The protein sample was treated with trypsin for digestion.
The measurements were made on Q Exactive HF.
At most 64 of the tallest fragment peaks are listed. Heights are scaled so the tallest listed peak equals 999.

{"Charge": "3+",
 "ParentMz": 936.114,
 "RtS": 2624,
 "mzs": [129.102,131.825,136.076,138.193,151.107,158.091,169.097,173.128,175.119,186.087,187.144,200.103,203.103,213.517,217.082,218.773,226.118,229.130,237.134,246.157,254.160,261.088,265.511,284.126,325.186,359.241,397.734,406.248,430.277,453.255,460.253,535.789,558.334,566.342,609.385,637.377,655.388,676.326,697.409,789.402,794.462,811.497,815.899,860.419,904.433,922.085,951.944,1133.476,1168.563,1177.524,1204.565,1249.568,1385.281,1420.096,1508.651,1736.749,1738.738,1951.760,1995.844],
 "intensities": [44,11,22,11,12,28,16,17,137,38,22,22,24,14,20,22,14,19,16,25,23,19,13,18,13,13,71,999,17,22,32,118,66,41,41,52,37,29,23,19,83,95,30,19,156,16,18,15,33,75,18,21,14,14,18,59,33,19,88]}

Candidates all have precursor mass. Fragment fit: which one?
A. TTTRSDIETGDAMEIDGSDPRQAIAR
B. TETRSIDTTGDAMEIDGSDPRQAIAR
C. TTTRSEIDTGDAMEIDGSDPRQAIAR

Answer: C

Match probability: 0.99
Labelled peaks:
- y1, 175.119
- y2, 246.157
- y3, 359.241
- y4, 430.277
- y5, 558.334
- y7, 811.497
- y7++, 406.248
- y10++, 535.789
- y18++, 951.944
- b2, 203.103
- b4, 460.253
- b6, 676.326
- b7, 789.402
- b8, 904.433
- b11, 1177.524
- b14, 1508.651
- b16, 1736.749
- b19, 1995.844
- y1-NH3, 158.091
- y2-NH3, 229.130
- y6-NH3, 697.409
- y7-NH3, 794.462
- y7-NH3++, 397.734
- y11-NH3, 1168.563
- QA internal, 200.103
- SE internal, 217.082
- PR internal, 254.160
- PRQA internal, 453.255
- PRQAI internal, 566.342
- PRQAIA internal, 637.377